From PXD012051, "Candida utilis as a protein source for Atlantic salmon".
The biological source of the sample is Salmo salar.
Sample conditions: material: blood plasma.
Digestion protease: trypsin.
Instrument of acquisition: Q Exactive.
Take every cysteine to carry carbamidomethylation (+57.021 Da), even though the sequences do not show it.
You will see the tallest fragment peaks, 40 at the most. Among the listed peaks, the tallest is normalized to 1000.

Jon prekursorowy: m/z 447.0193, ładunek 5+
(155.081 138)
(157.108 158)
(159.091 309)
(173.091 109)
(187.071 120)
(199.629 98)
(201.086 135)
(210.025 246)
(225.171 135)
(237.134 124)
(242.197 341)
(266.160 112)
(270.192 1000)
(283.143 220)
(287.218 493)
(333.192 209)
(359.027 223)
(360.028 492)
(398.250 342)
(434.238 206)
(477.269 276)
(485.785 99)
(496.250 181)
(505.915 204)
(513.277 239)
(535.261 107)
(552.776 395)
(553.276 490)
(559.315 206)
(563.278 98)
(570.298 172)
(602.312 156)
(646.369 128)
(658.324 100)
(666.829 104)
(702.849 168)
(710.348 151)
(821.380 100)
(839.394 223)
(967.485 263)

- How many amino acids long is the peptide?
  Residues: 18.

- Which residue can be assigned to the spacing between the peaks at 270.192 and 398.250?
  A residue mass of 128.059, that of glutamine (Q), matches the observed gap of 128.058.

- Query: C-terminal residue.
  K, that is, lysine.

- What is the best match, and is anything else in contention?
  {"RLQDGEEAEVHKEFETWK": "very high, 99%"}

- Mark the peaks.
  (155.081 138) unassigned
(157.108 158) unassigned
(159.091 309) immonium W
(173.091 109) internal EA-CO
(187.071 120) internal GE
(199.629 98) b3++
(201.086 135) internal EA
(210.025 246) unassigned
(225.171 135) unassigned
(237.134 124) internal VH
(242.197 341) a2
(266.160 112) internal HK
(270.192 1000) b2
(283.143 220) unassigned
(287.218 493) unassigned
(333.192 209) y2
(359.027 223) unassigned
(360.028 492) unassigned
(398.250 342) b3
(434.238 206) y3
(477.269 276) unassigned
(485.785 99) unassigned
(496.250 181) b4-NH3
(505.915 204) unassigned
(513.277 239) b4
(535.261 107) unassigned
(552.776 395) y8++
(553.276 490) b5-NH3
(559.315 206) unassigned
(563.278 98) y4
(570.298 172) b5
(602.312 156) y9++
(646.369 128) unassigned
(658.324 100) y10-NH3++
(666.829 104) y10++
(702.849 168) unassigned
(710.348 151) y5
(821.380 100) y6-H2O
(839.394 223) y6
(967.485 263) y7

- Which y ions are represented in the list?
  y2, y3, y4, y5, y6, y7, y8, y9 and y10.

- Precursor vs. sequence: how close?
  Theoretical m/z = 447.0204, thus error = -2.4 ppm.

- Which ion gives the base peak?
  m/z 270.192 is due to b2, that is, the first 2 residues (RL), charge 1+.

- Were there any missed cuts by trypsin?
  2 (after R1 and K12).